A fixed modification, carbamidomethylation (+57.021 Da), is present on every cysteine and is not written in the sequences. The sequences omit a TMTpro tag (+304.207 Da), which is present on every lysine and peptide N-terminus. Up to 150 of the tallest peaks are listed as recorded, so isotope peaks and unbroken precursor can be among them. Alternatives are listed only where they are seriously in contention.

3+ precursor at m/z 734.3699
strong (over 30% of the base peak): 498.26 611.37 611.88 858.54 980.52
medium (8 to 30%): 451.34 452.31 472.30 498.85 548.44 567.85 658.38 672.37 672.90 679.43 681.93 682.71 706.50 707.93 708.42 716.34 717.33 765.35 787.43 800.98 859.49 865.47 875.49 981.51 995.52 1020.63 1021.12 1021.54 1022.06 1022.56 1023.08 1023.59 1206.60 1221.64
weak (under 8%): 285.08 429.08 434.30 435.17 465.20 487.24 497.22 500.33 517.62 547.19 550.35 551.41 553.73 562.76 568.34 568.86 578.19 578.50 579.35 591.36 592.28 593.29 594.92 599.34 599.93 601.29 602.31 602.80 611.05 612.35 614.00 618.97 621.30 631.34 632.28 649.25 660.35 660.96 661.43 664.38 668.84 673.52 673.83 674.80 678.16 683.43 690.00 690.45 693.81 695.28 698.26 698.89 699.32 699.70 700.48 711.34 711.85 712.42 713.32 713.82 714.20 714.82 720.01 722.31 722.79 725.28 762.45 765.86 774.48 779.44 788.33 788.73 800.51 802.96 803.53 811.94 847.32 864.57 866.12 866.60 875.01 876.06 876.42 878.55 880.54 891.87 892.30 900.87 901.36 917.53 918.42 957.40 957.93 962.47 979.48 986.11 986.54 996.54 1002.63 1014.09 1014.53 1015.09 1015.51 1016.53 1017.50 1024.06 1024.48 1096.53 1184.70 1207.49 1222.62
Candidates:
1. CLTWDPEHADAEALLR (99%)
PTMs: only the fixed ones
Formula: C90[13C]7H150N24[15N]2O30S
Calculated monoisotopic mass: 2200.0907 Da
Explained intensity: 42%
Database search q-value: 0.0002
Source protein: Chaperone protein HscA (KY5_6293c, A0A291QHW6)
Position in protein: 637-652
Organism: Streptomyces formicae
Residues the ladder does not order: L2-T3, P6-E7, A13-R16
Fragment matches: [(472.30, "y4"), (601.29, "y5"), (787.43, "y7"), (858.54, "y8"), (995.52, "y9"), (498.26, "y9^2+"), (1221.64, "y11"), (611.37, "y11^2+"), (465.20, "b1"), (679.43, "b3"), (865.47, "b4"), (980.52, "b5"), (1206.60, "b7"), (707.93, "b9^2+"), (765.35, "b10^2+"), (800.98, "b11^2+"), (550.35, "a2"), (672.37, "y6 or b8^2+"), (788.33, "y7 13C"), (859.49, "y8 13C"), (981.51, "b5 13C"), (996.54, "y9 13C"), (1207.49, "b7 13C"), (1222.62, "y11 13C")]

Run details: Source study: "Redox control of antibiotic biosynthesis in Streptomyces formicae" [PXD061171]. Taxon: Streptomyces formicae. Sample details: material: whole-cell biomass; medium: SFM agar; time: 5 days growth. Proteolysis was carried out with trypsin. How were the spectra acquired? On Orbitrap Eclipse, using CID. MS2 resolution: low (0.5 m/z tolerance).